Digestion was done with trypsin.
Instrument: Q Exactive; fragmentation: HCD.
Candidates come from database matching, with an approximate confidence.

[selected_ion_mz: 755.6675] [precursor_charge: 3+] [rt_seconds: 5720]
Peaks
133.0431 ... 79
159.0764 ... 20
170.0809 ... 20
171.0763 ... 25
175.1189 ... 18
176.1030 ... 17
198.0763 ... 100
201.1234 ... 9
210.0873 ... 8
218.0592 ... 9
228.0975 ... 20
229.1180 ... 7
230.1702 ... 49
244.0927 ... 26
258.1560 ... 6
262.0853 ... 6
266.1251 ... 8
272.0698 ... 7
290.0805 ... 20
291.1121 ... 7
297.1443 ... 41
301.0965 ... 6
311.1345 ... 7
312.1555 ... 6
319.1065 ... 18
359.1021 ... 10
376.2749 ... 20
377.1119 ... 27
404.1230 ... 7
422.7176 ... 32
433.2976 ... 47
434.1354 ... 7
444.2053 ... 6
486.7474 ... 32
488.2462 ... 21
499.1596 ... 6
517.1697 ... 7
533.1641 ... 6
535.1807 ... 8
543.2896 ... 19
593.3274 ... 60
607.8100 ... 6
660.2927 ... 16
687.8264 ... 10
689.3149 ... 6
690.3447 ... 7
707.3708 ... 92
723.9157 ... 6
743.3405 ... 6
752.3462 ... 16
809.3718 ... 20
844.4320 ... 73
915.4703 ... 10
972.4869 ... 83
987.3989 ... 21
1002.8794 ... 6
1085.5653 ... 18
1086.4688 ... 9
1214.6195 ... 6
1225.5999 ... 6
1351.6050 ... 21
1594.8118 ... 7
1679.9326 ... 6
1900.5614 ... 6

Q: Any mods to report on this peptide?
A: Yes, it is modified: carbamidomethylation on C3, carbamidomethylation on C9, carbamidomethylation on C16 and a TMT 6/10/11-plex tag on K18.

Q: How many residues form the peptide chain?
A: Number of residues: 18.

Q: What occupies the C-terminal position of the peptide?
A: Lysine, K.

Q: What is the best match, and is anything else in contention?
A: TGC[Carbamidomethyl]TDINEC[Carbamidomethyl]EIGAHNC[Carbamidomethyl]GK[TMT6plex]
Probability: 99%

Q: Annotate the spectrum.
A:
immonium C(cam)	133.0431
b2	159.0764
int(DI-CO)	201.1234
int(GC[Carbamidomethyl])	218.0592
int(DI)	229.1180
whole tag	230.1702
int(NE)	244.0927
int(C[Carbamidomethyl]T)	262.0853
int(GAH)	266.1251
int(EC[Carbamidomethyl]-H2O)	272.0698
int(EC[Carbamidomethyl])	290.0805
a3	291.1121
b3-H2O	301.0965
b3	319.1065
int(C[Carbamidomethyl]TD-H2O)	359.1021
y1	376.2749
int(C[Carbamidomethyl]TD)	377.1119
int(NEC[Carbamidomethyl])	404.1230
y5++	422.7176
y2	433.2976
int(GC[Carbamidomethyl]TD)	434.1354
int(TDIN)	444.2053
y7++	486.7474
b5-H2O	517.1697
int(NEC[Carbamidomethyl]E)	533.1641
b5	535.1807
y8++	543.2896
y3	593.3274
y9++	607.8100
y10++	687.8264
y4-NH3	690.3447
y4	707.3708
y11-H2O++	743.3405
y11++	752.3462
y12++	809.3718
y5	844.4320
y6	915.4703
y7	972.4869
y8	1085.5653
y9	1214.6195

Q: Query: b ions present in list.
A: b2, b3 and b5.

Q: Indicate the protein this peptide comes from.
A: Fibrillin-1 (FBN1, P35555), residues 1318 to 1335.